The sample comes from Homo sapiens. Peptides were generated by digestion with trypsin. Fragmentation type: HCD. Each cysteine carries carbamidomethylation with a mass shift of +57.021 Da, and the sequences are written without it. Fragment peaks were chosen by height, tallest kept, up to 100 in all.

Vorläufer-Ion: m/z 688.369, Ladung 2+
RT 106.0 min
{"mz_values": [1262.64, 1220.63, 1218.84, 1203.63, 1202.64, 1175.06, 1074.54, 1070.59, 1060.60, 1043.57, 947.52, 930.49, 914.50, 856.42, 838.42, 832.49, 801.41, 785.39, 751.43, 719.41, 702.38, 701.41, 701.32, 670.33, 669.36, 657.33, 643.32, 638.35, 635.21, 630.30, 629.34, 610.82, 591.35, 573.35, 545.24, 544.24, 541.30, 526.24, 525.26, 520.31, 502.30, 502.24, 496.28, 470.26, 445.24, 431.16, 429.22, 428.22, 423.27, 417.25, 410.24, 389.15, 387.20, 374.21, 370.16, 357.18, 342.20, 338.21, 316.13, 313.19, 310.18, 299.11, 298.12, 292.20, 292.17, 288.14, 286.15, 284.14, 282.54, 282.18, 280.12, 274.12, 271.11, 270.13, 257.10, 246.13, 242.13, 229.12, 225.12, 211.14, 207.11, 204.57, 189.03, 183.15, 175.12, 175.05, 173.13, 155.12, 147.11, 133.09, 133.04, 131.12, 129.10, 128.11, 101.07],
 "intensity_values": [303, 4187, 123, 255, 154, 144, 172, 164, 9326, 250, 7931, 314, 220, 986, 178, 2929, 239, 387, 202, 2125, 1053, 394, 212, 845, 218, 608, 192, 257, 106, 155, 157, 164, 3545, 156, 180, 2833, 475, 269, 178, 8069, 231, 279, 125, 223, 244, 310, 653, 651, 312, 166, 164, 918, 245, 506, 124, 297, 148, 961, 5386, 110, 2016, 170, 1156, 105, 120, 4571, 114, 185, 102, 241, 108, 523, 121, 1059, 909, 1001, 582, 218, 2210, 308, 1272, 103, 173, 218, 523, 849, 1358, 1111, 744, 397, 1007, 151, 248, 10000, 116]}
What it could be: {"[Acetyl]-ICLDLQAPLYK": "very strong, 99%"}
Molecular formula: C63H102N14O18S | Theoretical neutral mass: 1374.7217 Da | Protein match: Platelet factor 4 (PF4, P02776) | Position in protein: 82-92 | Organism: Homo sapiens | Measured neutral mass: 1374.723 Da
Peak annotations:
- 147.11: y1
- 310.18: y2
- 423.27: y3
- 520.31: y4
- 591.35: y5
- 719.41: y6
- 832.49: y7
- 947.52: y8
- 1060.60: y9
- 1220.63: y10
- 610.82: y10^2
- 316.13: b2
- 429.22: b3
- 544.24: b4
- 657.33: b5
- 785.39: b6
- 856.42: b7
- 129.10: y1-H2O
- 292.17: y2-H2O
- 502.30: y4-H2O
- 702.38: y6-NH3
- 930.49: y8-NH3
- 1043.57: y9-NH3
- 298.12: b2-H2O
- 526.24: b4-H2O
- 838.42: b7-H2O
- 128.11: a1
- 288.14: a2
- 629.34: a5
- 183.15: internal-PL-CO
- 211.14: internal-PL
- 229.12: internal-LD
- 246.13: internal-CL-CO
- 274.12: internal-CL
- 282.18: internal-APL
- 313.19: internal-LQA
- 342.20: internal-LDL
- 357.18: internal-DLQ
- 374.21: internal-PLY
- 389.15: internal-CLD
- 410.24: internal-LQAP
- 428.22: internal-DLQA
- 445.24: internal-APLY
- 470.26: internal-LDLQ
- 502.24: internal-CLDL
- 101.07: Imm-Q
- 133.04: Imm-C(cam)